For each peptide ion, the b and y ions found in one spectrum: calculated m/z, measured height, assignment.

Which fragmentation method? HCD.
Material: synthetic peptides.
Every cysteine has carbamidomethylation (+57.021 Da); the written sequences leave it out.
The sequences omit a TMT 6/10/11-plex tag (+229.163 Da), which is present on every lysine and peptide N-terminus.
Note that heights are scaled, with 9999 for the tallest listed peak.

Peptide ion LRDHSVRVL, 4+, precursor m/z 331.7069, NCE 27
[132.1019, 800](y1) [231.1703, 300](y2) [250.1813, 400](b2 2+) [251.1519, 1999](b4 3+)
[280.1626, 600](b5 3+) [287.1896, 300](y5 2+) [307.6948, 9999](b3 2+) [343.2543, 200](b1)
[355.7190, 100](y6 2+) [365.2191, 5400](b7 3+) [376.2242, 6498](b4 2+) [387.2714, 6899](y3)
[398.2419, 900](b8 3+) [419.7403, 1400](b5 2+) [469.2745, 400](b6 2+) [486.3398, 3701](y4)
[573.3719, 3200](y5) [614.3823, 600](b3)

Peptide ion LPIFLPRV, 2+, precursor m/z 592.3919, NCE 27
[343.2543, 9999](b1) [371.2401, 500](y3) [421.2683, 300](y7 2+) [533.8524, 1500](b7 2+)
[553.3911, 300](b3) [631.3926, 300](y5) [700.4595, 600](b4) [813.5436, 1500](b5)
[841.5294, 7900](y7)

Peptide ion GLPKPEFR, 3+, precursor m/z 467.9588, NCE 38
[175.1190, 5000](y1) [274.6450, 100](y4 2+) [287.1917, 2099](b1) [322.1874, 9999](y2)
[400.2757, 3200](b2) [427.7968, 8398](b4 2+) [476.3232, 200](b5 2+) [497.3285, 100](b3)
[501.8003, 2700](y6 2+) [540.8445, 5600](b6 2+) [548.2827, 1000](y4) [558.3423, 500](y7 2+)
[614.3787, 1100](b7 2+) [1002.5934, 300](y6)

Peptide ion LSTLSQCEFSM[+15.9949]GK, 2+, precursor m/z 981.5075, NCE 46
[343.2543, 9501](b1) [376.2757, 3100](y1) [430.2863, 9999](b2) [433.2972, 5097](y2)
[531.3340, 9198](b3) [644.4180, 4599](b4) [731.4501, 3601](b5) [859.5087, 1500](b6)
[1019.5393, 900](b7) [1148.5819, 800](b8)

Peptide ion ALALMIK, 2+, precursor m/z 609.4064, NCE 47
[301.2073, 9398](b1) [376.2757, 5297](y1) [414.2914, 6801](b2) [485.3285, 9999](b3)
[489.3598, 3000](y2) [598.4125, 6601](b4) [620.4003, 2300](y3) [729.4531, 2400](b5)
[733.4844, 1100](y4) [804.5215, 900](y5) [842.5371, 300](b6) [917.6055, 400](y6)

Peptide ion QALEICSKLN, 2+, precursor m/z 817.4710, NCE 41
[358.2288, 9999](b1) [429.2659, 8197](b2) [542.3500, 4699](b3) [603.4027, 900](y3)
[671.3926, 8900](b4) [690.4348, 1800](y4) [694.9022, 2400](b8 2+) [751.4443, 400](b9 2+)
[784.4766, 2500](b5) [850.4654, 1600](y5) [944.5073, 1500](b6) [963.5494, 1100](y6)
[1092.5920, 700](y7) [1205.6761, 600](y8) [1276.7133, 500](y9)

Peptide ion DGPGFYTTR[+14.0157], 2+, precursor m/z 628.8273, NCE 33
[189.1346, 7797](y1) [290.1823, 800](y2) [345.1971, 9999](b1) [391.2299, 500](y3)
[402.2186, 2500](b2) [499.2714, 200](b3) [554.2933, 600](y4) [556.2928, 1300](b4)
[701.3617, 200](y5) [703.3613, 2800](b5) [758.3832, 200](y6) [855.4359, 1000](y7)
[866.4246, 1500](b6) [912.4574, 4799](y8) [967.4723, 1200](b7) [1068.5199, 1100](b8)

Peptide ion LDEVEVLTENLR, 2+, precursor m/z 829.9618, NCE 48
[175.1190, 8900](y1) [288.2030, 1899](y2) [343.2543, 3200](b1) [402.2459, 3401](y3)
[458.2812, 8900](b2) [531.2885, 800](y4) [587.3238, 8197](b3) [632.3362, 700](y5)
[686.3922, 4499](b4) [745.4203, 600](y6) [815.4348, 9999](b5) [844.4887, 1100](y7)
[914.5032, 2300](b6) [973.5313, 400](y8) [1027.5873, 400](b7) [1072.5997, 500](y9)
[1128.6350, 100](b8) [1201.6423, 800](y10) [1316.6692, 200](y11)

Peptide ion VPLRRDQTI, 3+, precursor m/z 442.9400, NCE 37
[132.1019, 2441](y1) [233.1496, 1279](y2) [329.2386, 9999](b1) [348.2419, 1047](b4 2+)
[361.2082, 349](y3) [394.7223, 116](y6 2+) [426.2914, 1279](b2) [483.8059, 5698](b6 2+)
[499.7907, 2093](y8 2+) [547.8352, 233](b7 2+) [598.3591, 116](b8 2+) [632.3362, 349](y5)
[695.4766, 233](b4)

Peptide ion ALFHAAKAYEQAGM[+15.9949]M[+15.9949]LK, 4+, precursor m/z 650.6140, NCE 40
[301.2073, 1999](b1) [318.7012, 500](y3 2+) [349.7130, 5800](b4 2+) [376.2757, 9999](y1)
[385.2315, 2900](b5 2+) [392.2189, 200](y4 2+) [399.9218, 4399](b7 3+) [414.2914, 3798](b2)
[420.7501, 1000](b6 2+) [423.6008, 3899](b8 3+) [477.9553, 1100](b9 3+) [489.3598, 5898](y2)
[520.9695, 2900](b10 3+) [561.3598, 7997](b3) [563.6556, 2400](b11 3+) [587.3347, 700](b12 3+)
[599.3790, 2300](b7 2+) [606.3419, 700](b13 3+) [634.8976, 2300](b8 2+) [636.3952, 1500](y3)
[698.4187, 1400](b4) [716.4293, 1400](b9 2+) [769.4558, 600](b5) [780.9506, 2199](b10 2+)
[840.4929, 600](b6) [844.9799, 1400](b11 2+) [880.4984, 700](b12 2+) [909.0092, 700](b13 2+)

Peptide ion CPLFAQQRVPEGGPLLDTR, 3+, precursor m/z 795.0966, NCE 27
[175.1190, 300](y1) [276.1666, 9999](y2) [390.2009, 1500](b1) [391.1936, 300](y3)
[527.7800, 200](y10 2+) [600.3377, 200](b3) [615.8344, 700](b8 2+) [665.3686, 600](b9 2+)
[747.4061, 200](b4) [778.4163, 1000](b11 2+) [783.4233, 100](y14 2+) [818.4432, 200](b5)
[818.9419, 100](y15 2+) [828.4574, 400](y8) [835.4377, 400](b13 2+) [940.5062, 300](b15 2+)
[946.5018, 100](b6) [997.0482, 300](b16 2+) [997.5446, 1500](y18 2+) [1054.5527, 8398](y10)
[1105.0854, 200](b18 2+) [1153.6212, 100](y11)

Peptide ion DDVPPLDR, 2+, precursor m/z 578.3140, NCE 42
[175.1190, 8798](y1) [290.1459, 500](y2) [345.1971, 1300](b1) [460.2241, 9999](b2)
[500.2827, 600](y4) [559.2925, 7402](b3) [597.3355, 3000](y5) [656.3453, 700](b4)
[696.4039, 4899](y6) [811.4308, 1000](y7) [866.4821, 200](b6) [981.5090, 500](b7)

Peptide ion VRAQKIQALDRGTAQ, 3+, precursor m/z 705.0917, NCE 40
[147.0764, 7797](y1) [218.1135, 3798](y2) [243.1735, 700](b2 2+) [329.2386, 3200](b1)
[342.7213, 200](b4 2+) [376.1827, 200](y4) [485.3397, 2099](b2) [521.3503, 2500](b5 2+)
[532.2838, 9999](y5) [556.3768, 900](b3) [577.8923, 1400](b6 2+) [641.9216, 3401](b7 2+)
[647.3107, 700](y6) [677.4402, 2600](b8 2+) [684.4354, 2500](b4) [715.4199, 600](y11 2+)
[733.9822, 1200](b9 2+) [760.3948, 700](y7) [779.4492, 300](y12 2+) [791.4957, 5497](b10 2+)
[814.9677, 700](y13 2+) [831.4319, 1800](y8) [869.5463, 600](b11 2+) [893.0182, 800](y14 2+)
[959.4905, 1600](y9) [1072.5746, 1100](y10)

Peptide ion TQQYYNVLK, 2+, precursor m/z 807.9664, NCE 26
[331.2179, 4299](b1) [376.2757, 9999](y1) [459.2765, 3701](b2) [489.3598, 6601](y2)
[587.3350, 4799](b3) [588.4282, 1800](y3) [702.4711, 3701](y4) [750.3984, 4399](b4)
[865.5345, 4399](y5) [913.4617, 3300](b5) [1027.5046, 3601](b6) [1028.5978, 3100](y6)
[1126.5730, 4699](b7) [1156.6564, 2099](y7) [1239.6571, 4599](b8) [1284.7150, 2700](y8)